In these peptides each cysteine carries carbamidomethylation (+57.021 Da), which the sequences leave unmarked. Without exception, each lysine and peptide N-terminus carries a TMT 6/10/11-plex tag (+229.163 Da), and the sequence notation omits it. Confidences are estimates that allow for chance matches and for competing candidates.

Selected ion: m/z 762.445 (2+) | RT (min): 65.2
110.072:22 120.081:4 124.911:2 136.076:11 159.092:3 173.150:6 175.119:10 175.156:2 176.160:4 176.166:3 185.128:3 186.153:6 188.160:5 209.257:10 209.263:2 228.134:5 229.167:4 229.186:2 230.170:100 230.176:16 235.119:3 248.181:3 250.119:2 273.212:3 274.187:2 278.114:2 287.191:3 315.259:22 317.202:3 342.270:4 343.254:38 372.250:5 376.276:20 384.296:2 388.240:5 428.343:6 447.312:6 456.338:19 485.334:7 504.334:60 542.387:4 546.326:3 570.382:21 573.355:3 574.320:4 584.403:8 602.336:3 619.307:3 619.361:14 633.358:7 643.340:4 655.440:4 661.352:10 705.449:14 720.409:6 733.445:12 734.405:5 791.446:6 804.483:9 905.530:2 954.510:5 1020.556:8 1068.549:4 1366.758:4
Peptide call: LINYATN(deam)GAK (high)
Chemical formula: C63[13C]8H116N14[15N]2O20
Monoisotopic mass: 1522.8761 Da
Intensity explained: 67%
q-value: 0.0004
Protein: Spermatogenesis-associated protein 20 (SPATA20, Q8TB22)
Taxon: Homo sapiens
Order not shown by the fragments: none
Ion assignments:
imm. Y 136.076
int(IN) 228.134
tag ion 230.170
int(NY-CO) 250.119
int(NY) 278.114
a1 315.259
b1 343.254
y1 376.276
a2 428.343
y2 447.312
b2 456.338
y3 504.334
a3 542.387
b3 570.382
y4-NH3 602.336
y4 619.361
a4 705.449
y5 720.409
b4 733.445
y6 791.446
b5 804.483
b6 905.530
y7 954.510
b7 1020.556
y8 1068.549

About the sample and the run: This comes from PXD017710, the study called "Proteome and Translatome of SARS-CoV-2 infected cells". Sample source (organism): Homo sapiens. Sample conditions: run type: fraction series; material: cells; fraction: 7. Peptides were produced with trypsin as the protease. Instrument and fragmentation method: Q Exactive HF, HCD.